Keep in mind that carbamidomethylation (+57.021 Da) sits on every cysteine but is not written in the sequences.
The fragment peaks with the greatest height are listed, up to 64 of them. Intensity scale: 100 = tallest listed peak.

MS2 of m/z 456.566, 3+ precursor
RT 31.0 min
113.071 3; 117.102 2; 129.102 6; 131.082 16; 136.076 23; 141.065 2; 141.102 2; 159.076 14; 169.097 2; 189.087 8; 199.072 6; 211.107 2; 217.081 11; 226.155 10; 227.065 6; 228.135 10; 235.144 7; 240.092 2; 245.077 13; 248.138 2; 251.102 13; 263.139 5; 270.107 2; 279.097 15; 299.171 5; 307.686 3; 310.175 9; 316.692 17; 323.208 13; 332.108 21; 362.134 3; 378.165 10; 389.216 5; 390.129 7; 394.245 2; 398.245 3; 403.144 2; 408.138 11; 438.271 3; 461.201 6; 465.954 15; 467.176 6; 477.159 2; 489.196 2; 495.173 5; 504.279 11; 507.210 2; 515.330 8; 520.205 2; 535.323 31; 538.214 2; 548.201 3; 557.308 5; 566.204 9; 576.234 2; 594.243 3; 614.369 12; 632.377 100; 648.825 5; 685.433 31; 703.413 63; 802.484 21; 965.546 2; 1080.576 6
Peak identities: y2 +YK 310.175, y3 +K 438.271, y4 +P 535.323, y5 +P 632.377, y5++ 316.692, y6 +A 703.413, y7 +V 802.484, y8 +Y 965.546, y9 +D 1080.576, y11++ +SE 648.825, b2 +AS 159.076, b4 +ED 403.144, b5 +Y 566.204, y1-H2O 129.102, b2-H2O 141.065, b3-H2O 270.107, b5-H2O 548.201, a2 131.082, a5 538.214, internal AP-CO 141.102, internal AP 169.097, internal SE-CO 189.087, internal SE-H2O 199.072, internal SE 217.081, internal PK 226.155, internal ED-H2O 227.065, internal YV-CO 235.144, internal ED 245.077, internal DY-CO 251.102, internal YV 263.139, internal DY 279.097, internal PPK 323.208, internal SED 332.108, internal DYV 378.165, internal PKY 389.216, internal EDY-H2O 390.129, internal APPK 394.245, internal EDY 408.138, internal SEDY 495.173, internal EDYV 507.210, imm. Y 136.076
Interpretation: ASEDYVAPPKYK (confidence 99%)
Molecular formula: C63H94N14O20 | Bonds covered: 10 of 11 | Source protein: Homeobox protein Mohawk (MKX, Q8IYA7) | Residues: 208-219 | Organism: Homo sapiens | Order not fixed by the main ion series: Y11-K12

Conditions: The material is from Homo sapiens. Digestion of the proteins employed trypsin. Fragmentation was done with HCD.